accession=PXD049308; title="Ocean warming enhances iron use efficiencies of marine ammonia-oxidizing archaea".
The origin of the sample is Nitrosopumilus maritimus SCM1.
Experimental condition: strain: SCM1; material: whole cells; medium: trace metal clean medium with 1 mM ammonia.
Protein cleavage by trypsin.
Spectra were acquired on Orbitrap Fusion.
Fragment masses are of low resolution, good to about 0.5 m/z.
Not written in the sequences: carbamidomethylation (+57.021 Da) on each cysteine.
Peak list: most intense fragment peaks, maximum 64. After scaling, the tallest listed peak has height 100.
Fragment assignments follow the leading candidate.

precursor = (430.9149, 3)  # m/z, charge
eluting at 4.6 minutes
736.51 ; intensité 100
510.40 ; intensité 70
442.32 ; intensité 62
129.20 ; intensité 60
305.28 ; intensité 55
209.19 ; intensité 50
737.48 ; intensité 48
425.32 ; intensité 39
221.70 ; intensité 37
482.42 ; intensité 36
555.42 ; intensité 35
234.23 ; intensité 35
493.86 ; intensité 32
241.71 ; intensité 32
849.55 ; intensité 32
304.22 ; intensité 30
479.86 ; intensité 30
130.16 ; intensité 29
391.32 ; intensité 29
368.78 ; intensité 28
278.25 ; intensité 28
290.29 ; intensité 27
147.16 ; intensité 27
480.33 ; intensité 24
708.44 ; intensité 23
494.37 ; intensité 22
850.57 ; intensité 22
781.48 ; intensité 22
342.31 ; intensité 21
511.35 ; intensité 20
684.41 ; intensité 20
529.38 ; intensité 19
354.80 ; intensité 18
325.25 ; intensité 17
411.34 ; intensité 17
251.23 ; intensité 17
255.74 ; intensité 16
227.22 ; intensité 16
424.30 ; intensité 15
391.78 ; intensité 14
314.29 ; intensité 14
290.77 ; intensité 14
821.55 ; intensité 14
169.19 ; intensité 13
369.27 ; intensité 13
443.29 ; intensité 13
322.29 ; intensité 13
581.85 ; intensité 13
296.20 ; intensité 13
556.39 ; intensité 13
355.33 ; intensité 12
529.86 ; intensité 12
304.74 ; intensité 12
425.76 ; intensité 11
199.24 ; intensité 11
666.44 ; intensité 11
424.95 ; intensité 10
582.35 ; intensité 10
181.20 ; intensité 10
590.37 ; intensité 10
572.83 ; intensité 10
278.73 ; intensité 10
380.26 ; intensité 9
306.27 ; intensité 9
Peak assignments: 147.16 -> y1 +K, 234.23 -> y2 +S, 305.28 -> y3 +A, 442.32 -> y4 +H, 221.70 -> y4^2, 555.42 -> y5 +I, 684.41 -> y6 +E, 781.48 -> y7 +P, 391.32 -> y7^2, 342.31 -> b3 +GKR, 510.40 -> b5 +PA, 255.74 -> b5^2, 304.22 -> b6^2 +P, 736.51 -> b7 +E, 368.78 -> b7^2, 849.55 -> b8 +I, 493.86 -> b9^2 +H, 529.38 -> b10^2 +A, 572.83 -> b11^2 +S, 129.20 -> y1-H2O, 424.30 -> y4-H2O, 169.19 -> b2-NH3, 325.25 -> b3-NH3, 314.29 -> a3, 411.34 -> a4, 443.29 -> y4+i, 511.35 -> b5+i, 556.39 -> y5+i, 737.48 -> b7+i, 850.57 -> b8+i
Leading candidate: GKRPAPEIHASK (99%)
PTMs: none | Error: +1.9 ppm | Explained intensity: 60% | Bonds covered: 8 of 11 | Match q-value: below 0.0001 | Protein match: Nitrogen regulatory protein P-II (Nmar_0587, A9A354) | Measured neutral mass: 1289.723 Da | Stretches of unproven order: G1-R3, P4-A5